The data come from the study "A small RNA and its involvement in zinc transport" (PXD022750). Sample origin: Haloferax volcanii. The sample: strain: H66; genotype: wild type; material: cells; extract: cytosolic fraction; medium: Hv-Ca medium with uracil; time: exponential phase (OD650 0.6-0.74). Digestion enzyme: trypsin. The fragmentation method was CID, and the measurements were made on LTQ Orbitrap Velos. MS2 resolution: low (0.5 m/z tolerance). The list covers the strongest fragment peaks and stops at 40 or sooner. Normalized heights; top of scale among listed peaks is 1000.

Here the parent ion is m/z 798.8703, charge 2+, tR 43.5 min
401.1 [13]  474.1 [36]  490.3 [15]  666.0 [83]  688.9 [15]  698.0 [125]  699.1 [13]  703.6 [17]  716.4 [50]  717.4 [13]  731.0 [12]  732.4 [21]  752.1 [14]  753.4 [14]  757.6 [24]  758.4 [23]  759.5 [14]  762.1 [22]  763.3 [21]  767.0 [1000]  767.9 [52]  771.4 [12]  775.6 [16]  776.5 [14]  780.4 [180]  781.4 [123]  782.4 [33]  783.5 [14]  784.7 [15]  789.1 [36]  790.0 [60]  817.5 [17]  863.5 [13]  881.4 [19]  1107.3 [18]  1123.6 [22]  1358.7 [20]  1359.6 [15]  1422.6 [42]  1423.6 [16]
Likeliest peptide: SDRDM(ox)LFPETVDR
Confidence: 0.99
Theoretical neutral mass: 1595.7250 Da | Precursor error: +0.7 ppm | Explained intensity: 14% | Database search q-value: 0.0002 | Stretches of unproven order: S1-D2, R3-D4, M5-F7, P8-D12
Peak assignments:
474.1: b4
698.0: y11^2
790.0: precursor-H2O^2
881.4: b7
1123.6: y9
1422.6: b12
1423.6: b12 M+1